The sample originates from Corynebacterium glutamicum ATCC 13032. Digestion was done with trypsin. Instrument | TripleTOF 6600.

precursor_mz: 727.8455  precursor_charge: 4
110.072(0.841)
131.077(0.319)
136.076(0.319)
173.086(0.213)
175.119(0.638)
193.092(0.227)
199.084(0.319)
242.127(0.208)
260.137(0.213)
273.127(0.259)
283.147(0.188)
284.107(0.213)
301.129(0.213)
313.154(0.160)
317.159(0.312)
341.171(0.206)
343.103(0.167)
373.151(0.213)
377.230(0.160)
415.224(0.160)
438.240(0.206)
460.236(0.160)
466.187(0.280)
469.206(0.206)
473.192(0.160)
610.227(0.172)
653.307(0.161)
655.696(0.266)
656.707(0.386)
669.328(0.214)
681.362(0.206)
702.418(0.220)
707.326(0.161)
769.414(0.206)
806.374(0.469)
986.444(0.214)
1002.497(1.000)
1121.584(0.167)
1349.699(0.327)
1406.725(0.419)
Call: TGEDGSTWPSAHYLGPLHPVTSWAADR (0.60)
Measured neutral mass: 2907.353 Da
Annotated peaks:
* 110.072 = imm H
* 136.076 = imm Y
* 175.119 = y1
* 806.374 = y7
* 1002.497 = y9
* 1349.699 = y12
* 1406.725 = y13